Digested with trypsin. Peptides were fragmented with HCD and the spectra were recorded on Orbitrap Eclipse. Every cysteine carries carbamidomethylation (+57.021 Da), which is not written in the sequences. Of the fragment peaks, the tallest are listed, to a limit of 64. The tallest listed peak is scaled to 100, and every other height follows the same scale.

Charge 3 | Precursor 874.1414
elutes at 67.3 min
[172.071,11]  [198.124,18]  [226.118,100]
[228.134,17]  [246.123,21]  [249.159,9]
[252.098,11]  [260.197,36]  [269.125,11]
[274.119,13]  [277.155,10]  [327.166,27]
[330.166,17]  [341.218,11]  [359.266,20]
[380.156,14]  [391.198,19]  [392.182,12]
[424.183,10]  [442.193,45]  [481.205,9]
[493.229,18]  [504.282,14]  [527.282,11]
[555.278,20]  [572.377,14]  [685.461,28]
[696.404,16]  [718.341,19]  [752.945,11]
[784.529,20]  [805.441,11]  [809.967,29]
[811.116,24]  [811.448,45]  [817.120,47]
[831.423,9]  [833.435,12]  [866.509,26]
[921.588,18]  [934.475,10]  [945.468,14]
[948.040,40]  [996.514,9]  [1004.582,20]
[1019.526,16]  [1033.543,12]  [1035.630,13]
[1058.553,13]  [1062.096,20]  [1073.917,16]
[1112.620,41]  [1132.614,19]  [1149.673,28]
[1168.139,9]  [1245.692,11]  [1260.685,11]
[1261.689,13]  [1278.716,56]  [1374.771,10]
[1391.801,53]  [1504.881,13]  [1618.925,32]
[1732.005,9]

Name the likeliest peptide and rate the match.
GNPQTDIYINIIENNHVLNVVLK
Probability correct: 99%

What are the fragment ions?
226.118 → internal PQ
1278.716 → y11+
1391.801 → y12+
817.120 → y21+++
442.193 → internal PQTD
1112.620 → y19++
948.040 → y16++
260.197 → y2+
1618.925 → y14+
809.967 → y14++
1149.673 → y10+
685.461 → y6+
327.166 → internal PQT
866.509 → y15++
1062.096 → y18++
359.266 → y3+
555.278 → internal PQTDI
1004.582 → y17++
784.529 → y7+
718.341 → internal PQTDIY
391.198 → internal YIN
493.229 → internal TDIY
198.124 → internal PQ-CO
921.588 → y8+
228.134 → internal IN
330.166 → internal TDI
696.404 → y12++
572.377 → y5+
380.156 → b4-NH3+
504.282 → internal IYIN
1261.689 → y11-NH3+
1504.881 → y13+
1035.630 → y9+
392.182 → internal DIY
252.098 → b3-NH3+
172.071 → b2+
269.125 → b3+
341.218 → internal INI
752.945 → y13++
277.155 → internal IY
1374.771 → y12-NH3+
249.159 → internal IY-CO
1168.139 → y20-NH3++
1732.005 → y15+
481.205 → b5-NH3+